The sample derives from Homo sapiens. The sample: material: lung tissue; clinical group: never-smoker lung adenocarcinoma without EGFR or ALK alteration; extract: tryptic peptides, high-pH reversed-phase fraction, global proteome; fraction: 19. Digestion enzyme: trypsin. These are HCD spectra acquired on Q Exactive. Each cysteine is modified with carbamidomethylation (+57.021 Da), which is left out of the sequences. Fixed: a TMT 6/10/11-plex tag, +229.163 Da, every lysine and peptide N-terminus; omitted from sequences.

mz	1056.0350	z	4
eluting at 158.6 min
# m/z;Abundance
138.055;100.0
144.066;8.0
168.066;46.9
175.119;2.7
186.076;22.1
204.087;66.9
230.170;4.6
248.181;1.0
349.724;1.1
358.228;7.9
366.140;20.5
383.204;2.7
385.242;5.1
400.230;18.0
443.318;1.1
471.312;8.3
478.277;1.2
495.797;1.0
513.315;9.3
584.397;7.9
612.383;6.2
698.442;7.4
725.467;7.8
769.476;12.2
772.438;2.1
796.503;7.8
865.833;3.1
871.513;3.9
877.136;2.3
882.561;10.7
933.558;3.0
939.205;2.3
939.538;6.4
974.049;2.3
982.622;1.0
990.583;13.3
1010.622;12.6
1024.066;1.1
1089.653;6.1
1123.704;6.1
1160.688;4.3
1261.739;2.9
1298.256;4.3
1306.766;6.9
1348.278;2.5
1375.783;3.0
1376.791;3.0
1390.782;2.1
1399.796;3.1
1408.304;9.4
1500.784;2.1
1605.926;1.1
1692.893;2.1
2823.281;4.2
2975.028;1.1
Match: QLINALQINNTAVGHALVLPAGR with an N-glycan of about 1607 Da, composition not settled, taking the precursor as the M+2 isotope peak
Confidence: probable, 90%
Alternative assignments: -
Measured neutral mass: 4220.111 Da
Labelled peaks: 138.06 -> ox HexNAc fragment | 144.07 -> ox HexNAc fragment | 168.07 -> ox HexNAc-2H2O | 175.12 -> y1 | 186.08 -> ox HexNAc-H2O | 204.09 -> ox HexNAc | 230.17 -> intact tag | 358.23 -> b1 | 366.14 -> ox HexHexNAc | 383.20 -> y4-NH3 | 400.23 -> y4 | 443.32 -> a2 | 471.31 -> b2 | 495.80 -> y10++ | 513.32 -> y5 | 584.40 -> b3 | 612.38 -> y6 | 698.44 -> b4 | 725.47 -> y7 | 769.48 -> b5 | 796.50 -> y8 | 871.51 -> Y0+++ | 882.56 -> b6 | 933.56 -> y9 | 939.21 -> Y1+++ | 939.54 -> Y1+++ isotope | 982.62 -> a7 | 990.58 -> y10 | 1010.62 -> b7 | 1089.65 -> y11 | 1123.70 -> b8 | 1160.69 -> y12 | 1261.74 -> y13 | 1306.77 -> Y0++ | 1375.78 -> y14 | 1376.79 -> y14 isotope | 1408.30 -> Y1++ | 1605.93 -> b13-NH3